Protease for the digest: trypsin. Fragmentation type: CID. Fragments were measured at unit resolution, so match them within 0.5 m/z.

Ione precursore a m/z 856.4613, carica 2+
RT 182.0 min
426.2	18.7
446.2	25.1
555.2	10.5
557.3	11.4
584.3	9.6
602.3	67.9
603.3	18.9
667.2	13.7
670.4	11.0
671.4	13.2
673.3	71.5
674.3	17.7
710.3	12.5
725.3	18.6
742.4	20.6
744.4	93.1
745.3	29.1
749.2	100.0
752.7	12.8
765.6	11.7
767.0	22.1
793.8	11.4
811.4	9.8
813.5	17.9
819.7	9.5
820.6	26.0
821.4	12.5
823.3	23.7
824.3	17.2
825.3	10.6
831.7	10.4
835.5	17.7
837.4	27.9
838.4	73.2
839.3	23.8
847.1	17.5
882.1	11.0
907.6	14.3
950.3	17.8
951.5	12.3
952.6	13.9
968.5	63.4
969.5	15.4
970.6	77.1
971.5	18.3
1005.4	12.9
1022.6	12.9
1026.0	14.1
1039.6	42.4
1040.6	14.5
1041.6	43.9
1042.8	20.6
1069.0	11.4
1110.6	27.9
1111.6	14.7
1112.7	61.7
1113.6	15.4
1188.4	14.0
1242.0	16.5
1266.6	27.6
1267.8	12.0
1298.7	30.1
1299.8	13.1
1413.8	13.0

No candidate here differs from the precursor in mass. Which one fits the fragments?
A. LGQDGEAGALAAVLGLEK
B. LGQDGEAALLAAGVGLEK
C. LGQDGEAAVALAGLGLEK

Answer B: LGQDGEAALLAAGVGLEK.

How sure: 0.99
Assigned peaks:
y4 446.2
y6-H2O 584.3
y6 602.3
y6 isotope 603.3
b7 671.4
y7 673.3
y7 isotope 674.3
b8-NH3 725.3
b8 742.4
y8 744.4
y8 isotope 745.3
b9-H2O 837.4
b9-NH3 838.4
b9-NH3 isotope 839.3
y10-H2O 952.6
b10 968.5
b10 isotope 969.5
y10 970.6
y10 isotope 971.5
b11-NH3 1022.6
b11 1039.6
b11 isotope 1040.6
y11 1041.6
y11 isotope 1042.8
b12 1110.6
b12 isotope 1111.6
y12 1112.7
y12 isotope 1113.6
b14 1266.6
b14 isotope 1267.8
y14 1298.7
y14 isotope 1299.8
y15 1413.8